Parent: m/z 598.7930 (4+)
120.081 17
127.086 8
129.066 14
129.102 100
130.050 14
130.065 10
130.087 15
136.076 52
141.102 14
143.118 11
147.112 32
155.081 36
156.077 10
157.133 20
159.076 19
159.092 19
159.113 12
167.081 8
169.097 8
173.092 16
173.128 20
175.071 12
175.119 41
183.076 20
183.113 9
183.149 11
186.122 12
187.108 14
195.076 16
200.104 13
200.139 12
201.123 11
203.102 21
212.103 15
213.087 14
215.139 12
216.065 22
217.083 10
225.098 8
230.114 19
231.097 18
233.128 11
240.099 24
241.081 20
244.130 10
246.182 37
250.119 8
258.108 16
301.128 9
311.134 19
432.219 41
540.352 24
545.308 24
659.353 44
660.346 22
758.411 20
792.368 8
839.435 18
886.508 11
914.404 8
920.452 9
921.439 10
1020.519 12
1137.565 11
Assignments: 175.119 [y1] | 432.219 [y4] | 545.308 [y5] | 659.353 [y6] | 758.411 [y7] | 886.508 [y8] | 839.435 [y14 2+] | 183.076 [b2-H2O] | 311.134 [b3-H2O] | 173.092 [a2] | 240.099 [int. GAE-H2O] | 258.108 [int. GAE] | 792.368 [int. PYRPYD] | 136.076 [immonium Y]
Suggested sequence: EAQEQEPYRPYDKVNIGAER
Match confidence: probable, 90%
Lower-ranked matches: none found
Modified residues: none
Elemental formula: C103H158N30O36
Calculated mass: 2391.1455 Da
Backbone bonds with an ion: 7 of 19
Measured neutral mass: 2391.143 Da
Stretches of unproven order: E1-E6, P7-D12, G17-E19

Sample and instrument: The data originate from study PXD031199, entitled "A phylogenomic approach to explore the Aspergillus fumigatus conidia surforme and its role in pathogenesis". Recorded for this sample: material: conidial surface peptides (trypsin shaving); medium: potato dextrose agar. Digestion of the proteins employed trypsin. Which instrument? Q Exactive HF.